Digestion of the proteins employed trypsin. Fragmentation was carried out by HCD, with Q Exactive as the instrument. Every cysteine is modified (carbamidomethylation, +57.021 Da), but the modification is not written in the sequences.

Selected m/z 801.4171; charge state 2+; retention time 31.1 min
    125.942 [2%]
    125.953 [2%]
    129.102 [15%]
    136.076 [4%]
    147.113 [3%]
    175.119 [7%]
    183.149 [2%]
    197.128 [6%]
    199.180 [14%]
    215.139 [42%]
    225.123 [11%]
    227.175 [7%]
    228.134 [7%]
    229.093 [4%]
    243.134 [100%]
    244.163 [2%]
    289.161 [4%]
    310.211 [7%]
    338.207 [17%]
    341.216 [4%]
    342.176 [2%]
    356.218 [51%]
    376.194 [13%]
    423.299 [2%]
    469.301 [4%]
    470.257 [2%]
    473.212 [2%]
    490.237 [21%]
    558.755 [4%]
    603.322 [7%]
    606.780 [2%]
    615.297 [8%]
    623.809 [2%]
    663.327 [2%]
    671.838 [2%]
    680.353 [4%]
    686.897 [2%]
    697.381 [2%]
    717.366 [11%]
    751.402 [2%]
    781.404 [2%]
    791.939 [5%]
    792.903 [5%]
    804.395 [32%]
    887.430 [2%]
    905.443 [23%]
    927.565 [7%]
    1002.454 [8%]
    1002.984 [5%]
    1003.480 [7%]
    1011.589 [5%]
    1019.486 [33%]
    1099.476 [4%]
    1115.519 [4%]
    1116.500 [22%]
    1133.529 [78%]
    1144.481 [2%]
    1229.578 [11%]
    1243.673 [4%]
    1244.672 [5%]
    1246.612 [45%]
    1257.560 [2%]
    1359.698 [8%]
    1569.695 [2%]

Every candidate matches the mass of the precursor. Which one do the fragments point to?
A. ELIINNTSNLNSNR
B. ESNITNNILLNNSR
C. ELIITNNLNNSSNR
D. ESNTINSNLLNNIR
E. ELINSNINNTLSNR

A, which is ELIINNTSNLNSNR.

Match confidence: 0.99
Annotated peaks:
- b2, 243.134
- y10, 1133.529
- b3, 356.218
- y11, 1246.612
- a2, 215.139
- y9, 1019.486
- y7, 804.395
- y8, 905.443
- y10-NH3, 1116.500
- y4, 490.237
- b3-H2O, 338.207
- internal LI-CO, 199.180
- y3, 376.194
- b2-H2O, 225.123
- y6, 717.366
- y11-NH3, 1229.578
- y11-NH3 2+, 615.297
- y12, 1359.698
- y9-NH3, 1002.454
- y5, 603.322
- internal IN, 228.134
- y1, 175.119
- internal LI, 227.175
- p-NH3 2+, 792.903
- b4, 469.301
- y10-H2O, 1115.519
- y10-NH3 2+, 558.755
- internal IIN, 341.216
- y2, 289.161
- y12 2+, 680.353
- internal NN, 229.093
- internal INN, 342.176
- y11 2+, 623.809
- b7-NH3, 781.404
- y12-NH3 2+, 671.838
- b6, 697.381
- y8-H2O, 887.430
- y4-NH3, 473.212